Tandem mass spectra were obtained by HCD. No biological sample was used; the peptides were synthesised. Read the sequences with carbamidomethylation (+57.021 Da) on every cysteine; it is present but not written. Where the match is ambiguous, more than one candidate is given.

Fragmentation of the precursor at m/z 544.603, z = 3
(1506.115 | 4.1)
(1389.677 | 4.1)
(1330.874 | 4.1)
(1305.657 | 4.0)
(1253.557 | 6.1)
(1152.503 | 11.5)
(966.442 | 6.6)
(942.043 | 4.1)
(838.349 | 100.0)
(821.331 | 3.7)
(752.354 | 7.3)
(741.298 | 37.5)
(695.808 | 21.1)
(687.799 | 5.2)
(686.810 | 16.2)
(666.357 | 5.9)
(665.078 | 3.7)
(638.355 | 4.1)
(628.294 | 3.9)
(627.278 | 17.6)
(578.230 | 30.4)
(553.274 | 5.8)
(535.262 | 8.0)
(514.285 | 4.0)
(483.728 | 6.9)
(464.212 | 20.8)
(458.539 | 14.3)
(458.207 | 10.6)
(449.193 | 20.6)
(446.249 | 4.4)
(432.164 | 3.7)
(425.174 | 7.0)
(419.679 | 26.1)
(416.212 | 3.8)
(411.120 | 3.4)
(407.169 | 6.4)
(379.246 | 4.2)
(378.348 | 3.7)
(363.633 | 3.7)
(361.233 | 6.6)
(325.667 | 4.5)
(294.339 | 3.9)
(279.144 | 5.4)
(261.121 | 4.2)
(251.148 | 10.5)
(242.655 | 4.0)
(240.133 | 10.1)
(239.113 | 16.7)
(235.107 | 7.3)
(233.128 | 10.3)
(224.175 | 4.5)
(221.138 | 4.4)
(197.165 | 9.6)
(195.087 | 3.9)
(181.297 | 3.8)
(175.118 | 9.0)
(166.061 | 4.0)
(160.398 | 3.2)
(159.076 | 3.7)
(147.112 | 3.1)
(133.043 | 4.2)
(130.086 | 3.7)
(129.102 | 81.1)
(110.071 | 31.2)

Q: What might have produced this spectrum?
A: KIHTGEKPYECNR - 0.99

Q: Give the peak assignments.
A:
110.07 immonium H
133.04 immonium C(cam)
159.08 int(TG)
175.12 y1
224.18 b2-H2O
233.13 int(PY-CO)
239.11 int(HT)
251.15 int(IH)
261.12 int(PY)
361.23 b3-H2O
379.25 b3
416.21 int(TGEK)
419.68 y6++
425.17 int(HTGE)
432.16 y3-NH3
446.25 b8++
449.19 y3
464.21 y11+++
483.73 y7++
578.23 y4
627.28 y10++
666.36 b6
686.81 y11-H2O++
695.81 y11++
741.30 y5
752.35 y12++
821.33 y6-NH3
838.35 y6
966.44 y7
1152.50 y9
1253.56 y10